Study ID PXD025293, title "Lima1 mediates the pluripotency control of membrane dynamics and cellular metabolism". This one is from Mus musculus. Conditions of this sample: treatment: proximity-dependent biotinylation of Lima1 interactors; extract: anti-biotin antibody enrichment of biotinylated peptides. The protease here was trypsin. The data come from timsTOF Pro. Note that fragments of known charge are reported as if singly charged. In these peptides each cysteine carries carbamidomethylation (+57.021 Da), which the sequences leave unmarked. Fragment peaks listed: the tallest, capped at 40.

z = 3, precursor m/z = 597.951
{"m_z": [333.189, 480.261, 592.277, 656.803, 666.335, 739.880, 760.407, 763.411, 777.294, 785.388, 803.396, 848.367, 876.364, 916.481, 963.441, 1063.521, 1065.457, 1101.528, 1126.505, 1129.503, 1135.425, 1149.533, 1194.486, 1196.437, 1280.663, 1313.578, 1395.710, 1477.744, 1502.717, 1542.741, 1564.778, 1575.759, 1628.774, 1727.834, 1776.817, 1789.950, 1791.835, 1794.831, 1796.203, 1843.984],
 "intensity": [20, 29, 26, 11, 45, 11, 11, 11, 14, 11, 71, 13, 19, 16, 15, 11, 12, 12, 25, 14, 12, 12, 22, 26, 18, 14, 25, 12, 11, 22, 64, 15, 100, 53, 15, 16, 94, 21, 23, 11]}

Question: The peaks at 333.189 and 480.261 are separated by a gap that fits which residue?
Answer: The two peaks differ by 147.072; this matches phenylalanine (F), residue mass 147.068.

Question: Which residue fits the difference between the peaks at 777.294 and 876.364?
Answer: gap=99.070; residue=valine (V); residue mass=99.068

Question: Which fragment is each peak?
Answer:
333.189 y2
480.261 y3
592.277 precursor-NH3+++
666.335 y4
777.294 b6
803.396 y5
848.367 a7
876.364 b7
916.481 y6
1126.505 b9
1280.663 y9
1477.744 y11-CH4SO
1564.778 y12-CH4SO
1628.774 y12
1791.835 precursor

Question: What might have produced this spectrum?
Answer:
- YSM(+15.99)NHQVIHWFWK, 0.99

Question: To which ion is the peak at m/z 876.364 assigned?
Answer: That's b7 at m/z 876.364, in other words the first 7 residues (YSMNHQV), charge 1+.

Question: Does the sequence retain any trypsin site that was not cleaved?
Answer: No site was missed.